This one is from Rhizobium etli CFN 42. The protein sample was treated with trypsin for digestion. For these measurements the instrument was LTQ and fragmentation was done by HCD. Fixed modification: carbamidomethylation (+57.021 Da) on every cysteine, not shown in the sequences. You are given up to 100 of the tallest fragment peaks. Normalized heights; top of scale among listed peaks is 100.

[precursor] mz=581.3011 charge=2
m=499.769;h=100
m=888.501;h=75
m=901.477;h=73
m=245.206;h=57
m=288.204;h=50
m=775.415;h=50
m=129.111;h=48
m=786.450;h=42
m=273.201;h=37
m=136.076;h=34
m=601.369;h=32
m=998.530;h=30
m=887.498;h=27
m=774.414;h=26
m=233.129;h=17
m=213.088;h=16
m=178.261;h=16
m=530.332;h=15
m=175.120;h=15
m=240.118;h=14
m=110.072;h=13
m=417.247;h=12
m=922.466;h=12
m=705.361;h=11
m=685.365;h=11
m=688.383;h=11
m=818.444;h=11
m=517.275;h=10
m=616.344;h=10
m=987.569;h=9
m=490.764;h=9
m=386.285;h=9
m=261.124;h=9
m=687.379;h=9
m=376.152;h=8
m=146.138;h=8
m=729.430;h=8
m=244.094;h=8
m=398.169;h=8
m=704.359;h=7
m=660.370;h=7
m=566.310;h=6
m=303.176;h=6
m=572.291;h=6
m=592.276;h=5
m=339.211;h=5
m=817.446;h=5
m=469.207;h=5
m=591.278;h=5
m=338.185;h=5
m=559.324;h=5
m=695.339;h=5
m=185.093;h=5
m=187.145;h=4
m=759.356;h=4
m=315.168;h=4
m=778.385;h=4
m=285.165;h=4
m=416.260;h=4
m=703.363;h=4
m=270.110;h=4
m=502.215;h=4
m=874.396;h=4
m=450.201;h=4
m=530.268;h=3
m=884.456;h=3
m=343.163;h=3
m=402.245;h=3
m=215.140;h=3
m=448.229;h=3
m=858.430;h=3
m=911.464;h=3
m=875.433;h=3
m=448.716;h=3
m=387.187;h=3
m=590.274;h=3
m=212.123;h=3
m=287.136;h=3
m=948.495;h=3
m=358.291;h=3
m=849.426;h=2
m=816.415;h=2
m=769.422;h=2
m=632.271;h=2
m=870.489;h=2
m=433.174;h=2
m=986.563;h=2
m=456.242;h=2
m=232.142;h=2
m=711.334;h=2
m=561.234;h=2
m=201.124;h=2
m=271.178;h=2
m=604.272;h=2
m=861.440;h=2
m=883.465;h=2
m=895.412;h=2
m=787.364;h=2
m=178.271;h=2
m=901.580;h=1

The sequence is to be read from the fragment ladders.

The 2+ precursor ion, m/z 581.3011, has neutral mass 1160.588 Da.

Take water plus a proton (19.018) as the start and read the y series from the C-terminus:
y1 175.120: +156.102 = R
y2 288.204: +113.084 = L/I
y3 417.247: +129.043 = E
y4 530.332: +113.085 = L/I
y5 601.369: +71.037 = A
y6 729.430: +128.061 = Q
y7 786.450: +57.020 = G
y8 901.477: +115.027 = D
y9 998.530: +97.053 = P
From the final y ion to the full peptide (MH+): 163.06 = Y

b series, read from the N-terminus, beginning at a proton (1.007):
b2 261.124: +260.117 = a mass that would fit L/I + M(+15.99), or P + Y
b3 376.152: +115.028 = D
b4 433.174: +57.022 = G
b5 561.234: +128.060 = Q
b6 632.271: +71.037 = A
b8 874.396: +242.125 = a mass that would fit E + L/I, or K + N
The whole peptide (MH+ - H2O) lies 269.19 above the last b ion, matching a mass that would fit L/I + R

YPDGQAIELR is the matched peptide, and its calculated mass is 1160.583 Da. Note that the steps do not separate L from I.

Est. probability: 99%
Peak assignments: 499.769 -> y9^2+, 901.477 -> y8, 288.204 -> y2, 786.450 -> y7, 136.076 -> imm(Y), 601.369 -> y5, 998.530 -> y9, 233.129 -> a2, 213.088 -> internal PD, 530.332 -> y4, 175.120 -> y1, 417.247 -> y3, 490.764 -> y9-H2O^2+, 261.124 -> b2, 376.152 -> b3, 729.430 -> y6, 398.169 -> internal PDGQ, 572.291 -> p-H2O^2+, 469.207 -> internal PDGQA, 185.093 -> internal PD-CO, 270.110 -> internal PDG, 874.396 -> b8, 884.456 -> y8-NH3, 769.422 -> y7-NH3, 632.271 -> b6, 433.174 -> b4, 561.234 -> b5, 271.178 -> y2-NH3, 604.272 -> a6, 883.465 -> y8-H2O